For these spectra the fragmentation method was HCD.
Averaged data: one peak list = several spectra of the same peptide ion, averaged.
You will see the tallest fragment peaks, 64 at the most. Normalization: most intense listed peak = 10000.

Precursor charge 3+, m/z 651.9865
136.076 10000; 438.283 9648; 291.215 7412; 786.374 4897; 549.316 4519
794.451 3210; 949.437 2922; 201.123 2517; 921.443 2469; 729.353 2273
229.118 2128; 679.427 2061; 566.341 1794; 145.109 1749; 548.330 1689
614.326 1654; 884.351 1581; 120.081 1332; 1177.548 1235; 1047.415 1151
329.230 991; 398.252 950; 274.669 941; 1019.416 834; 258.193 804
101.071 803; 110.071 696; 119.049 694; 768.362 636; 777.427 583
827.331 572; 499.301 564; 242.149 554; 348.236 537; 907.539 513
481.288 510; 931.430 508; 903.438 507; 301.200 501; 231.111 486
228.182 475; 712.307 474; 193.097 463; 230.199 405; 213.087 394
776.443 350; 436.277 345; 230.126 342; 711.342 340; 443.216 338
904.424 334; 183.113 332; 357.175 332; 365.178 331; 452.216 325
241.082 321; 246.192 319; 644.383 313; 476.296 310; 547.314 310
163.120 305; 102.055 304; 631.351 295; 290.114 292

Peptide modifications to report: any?
Yes, the peptide is modified: an iTRAQ 4-plex tag on the N-terminus, phosphorylation on S3 and an iTRAQ 4-plex tag on K14.

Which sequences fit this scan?
[iTRAQ4plex]-LAS[Phospho]TDDGYIDLQFK[iTRAQ4plex]
Match confidence: very likely, 90%
Not ruled out: [iTRAQ4plex]-LAST[Phospho]DDGYIDLQFK[iTRAQ4plex], long shot, 10%

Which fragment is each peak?
immonium Q at 101.071; immonium F at 120.081; immonium Y at 136.076; intact tag at 145.109; internal ID-CO at 201.123; internal ID at 229.118; internal ID iso1 at 230.126; a1 at 230.199; internal LQ at 242.149; b1 at 258.193; y1 at 291.215; b2 at 329.230; internal DLQ at 357.175; b3-H3PO4 at 398.252; y2 at 438.283; b4-H3PO4 at 499.301; y3-H2O at 548.330; y3-NH3 at 549.316; y3 at 566.341; b5-H3PO4 at 614.326; y4 at 679.427; b5 at 712.307; b6-H3PO4 at 729.353; y5-H2O at 776.443; y5-NH3 at 777.427; b7-H3PO4 at 786.374; y5 at 794.451; b6 at 827.331; b7 at 884.351; y6 at 907.539; b8-H3PO4 at 949.437; a8 at 1019.416; b8 at 1047.415; b10-H3PO4 at 1177.548

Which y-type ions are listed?
y1, y2, y3, y4, y5 and y6.